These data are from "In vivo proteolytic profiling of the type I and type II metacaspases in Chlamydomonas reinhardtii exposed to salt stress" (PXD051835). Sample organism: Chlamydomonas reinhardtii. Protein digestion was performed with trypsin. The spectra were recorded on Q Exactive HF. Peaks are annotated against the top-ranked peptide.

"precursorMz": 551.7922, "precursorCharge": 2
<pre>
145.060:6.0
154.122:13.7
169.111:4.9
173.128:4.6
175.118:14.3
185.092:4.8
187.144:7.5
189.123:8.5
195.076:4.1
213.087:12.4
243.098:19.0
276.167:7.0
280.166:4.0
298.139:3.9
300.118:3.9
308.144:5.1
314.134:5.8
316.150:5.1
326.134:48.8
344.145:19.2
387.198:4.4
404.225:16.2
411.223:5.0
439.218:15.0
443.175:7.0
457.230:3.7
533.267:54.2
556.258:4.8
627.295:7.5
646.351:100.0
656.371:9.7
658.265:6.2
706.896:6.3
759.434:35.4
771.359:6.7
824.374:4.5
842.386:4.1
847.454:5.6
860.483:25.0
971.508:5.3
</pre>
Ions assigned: [(175.118, "y1 +R"), (276.167, "y2 +T"), (404.225, "y3 +Q"), (533.267, "y4 +E"), (646.351, "y5 +L"), (759.434, "y6 +L"), (860.483, "y7 +T"), (243.098, "b2 +(ac)-AE"), (344.145, "b3 +T"), (457.230, "b4 +L"), (387.198, "y3-17"), (971.508, "y8-18"), (326.134, "b3-18"), (439.218, "b4-18"), (316.150, "a3")]
Top hit: (ac)-AETLLEQTR
Chance of being right: 99%
Modified residues: acetylation on the N-terminus
Molecular formula: C46H79N13O18
Calculated monoisotopic mass: 1101.5666 Da
Cleavages seen: 7 of 8
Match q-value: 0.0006
Protein match: Splicing factor 3a, subunit 3 (CHLRE_06g297750v5, A0A2K3DQQ7)
Taxon: Chlamydomonas reinhardtii
Observed mass: 1101.570 Da
Order taken from the database: A1-E2